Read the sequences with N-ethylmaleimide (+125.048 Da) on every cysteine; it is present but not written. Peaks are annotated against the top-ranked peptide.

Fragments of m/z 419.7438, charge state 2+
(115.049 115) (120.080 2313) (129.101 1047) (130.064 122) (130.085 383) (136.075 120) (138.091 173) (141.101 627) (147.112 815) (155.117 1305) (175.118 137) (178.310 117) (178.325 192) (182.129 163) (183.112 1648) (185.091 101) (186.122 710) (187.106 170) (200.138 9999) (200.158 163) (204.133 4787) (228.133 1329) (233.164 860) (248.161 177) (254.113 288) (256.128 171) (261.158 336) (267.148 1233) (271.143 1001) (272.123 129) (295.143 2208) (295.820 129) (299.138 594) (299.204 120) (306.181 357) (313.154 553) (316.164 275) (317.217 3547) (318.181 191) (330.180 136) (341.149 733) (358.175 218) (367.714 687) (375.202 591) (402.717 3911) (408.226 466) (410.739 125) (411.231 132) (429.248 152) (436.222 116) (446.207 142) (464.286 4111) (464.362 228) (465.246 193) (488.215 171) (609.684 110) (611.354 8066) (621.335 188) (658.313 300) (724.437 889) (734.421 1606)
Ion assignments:
- 120.080: immonium F
- 129.101: y(1)-H2O
- 130.085: y(1)-NH3
- 147.112: y(1)
- 186.122: y(2)-H2O
- 187.106: y(2)-NH3
- 200.138: a(2)
- 204.133: y(2)
- 228.133: b(2)
- 233.164: internal LF-CO
- 261.158: internal LF
- 267.148: internal FF-CO
- 295.143: internal FF
- 306.181: y(5)++
- 317.217: y(3)
- 318.181: internal FIG
- 358.175: b(3)-NH3
- 375.202: b(3)
- 408.226: internal LFF
- 410.739: p-H2O++
- 411.231: p-NH3++
- 464.286: y(4)
- 465.246: internal FFIG
- 611.354: y(5)
- 724.437: y(6)
Peptide call: NLFFIGK (confident, 99%)
Mods: none | Monoisotopic mass: 837.4749 Da | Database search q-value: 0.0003 | Measured neutral mass: 837.473 Da | Residues the ladder does not order: none

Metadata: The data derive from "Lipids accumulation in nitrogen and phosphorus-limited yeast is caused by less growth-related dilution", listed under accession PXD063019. The study's record names Yarrowia lipolytica and Rhodotorula toruloides. The sample: strain: IFO0880; material: cells; method: label-free data-dependent acquisition, Orbitrap Fusion Lumos. Enzyme used for proteolysis: trypsin. These are HCD spectra.